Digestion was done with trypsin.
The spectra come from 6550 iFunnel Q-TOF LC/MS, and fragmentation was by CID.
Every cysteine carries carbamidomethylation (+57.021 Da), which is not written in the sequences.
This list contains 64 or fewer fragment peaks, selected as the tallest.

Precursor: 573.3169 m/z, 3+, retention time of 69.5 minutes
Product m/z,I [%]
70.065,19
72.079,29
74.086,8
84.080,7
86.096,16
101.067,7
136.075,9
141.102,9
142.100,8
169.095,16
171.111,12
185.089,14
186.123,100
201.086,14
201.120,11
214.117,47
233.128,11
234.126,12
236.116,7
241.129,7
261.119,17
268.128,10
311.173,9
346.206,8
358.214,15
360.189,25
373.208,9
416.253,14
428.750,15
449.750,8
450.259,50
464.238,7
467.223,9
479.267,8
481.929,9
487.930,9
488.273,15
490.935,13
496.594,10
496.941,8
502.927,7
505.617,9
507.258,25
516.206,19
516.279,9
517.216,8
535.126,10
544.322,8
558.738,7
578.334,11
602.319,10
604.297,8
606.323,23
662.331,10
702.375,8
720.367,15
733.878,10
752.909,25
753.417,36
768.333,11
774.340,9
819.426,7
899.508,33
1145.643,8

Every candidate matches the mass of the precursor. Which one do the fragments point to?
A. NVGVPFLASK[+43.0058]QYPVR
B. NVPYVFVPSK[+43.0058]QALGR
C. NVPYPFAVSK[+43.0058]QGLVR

Candidate B, NVPYVFVPSK[+43.0058]QALGR. Matched b and y ions by option: 3 for A, 10 for B and 3 for C.

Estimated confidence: 0.90
Fragment annotation: 186.123 a2; 450.259 y8++; 214.117 b2; 753.417 y13++ isotope; 899.508 y8; 72.079 immonium V; 360.189 int(VPY); 507.258 int(PYVF); 752.909 y13++; 70.065 immonium P; 86.096 immonium L/I; 358.214 y6++; 720.367 b6; 171.111 int(LG); 311.173 b3; 136.075 immonium Y; 544.322 y5; 702.375 b6-H2O; 1145.643 y10; 819.426 b7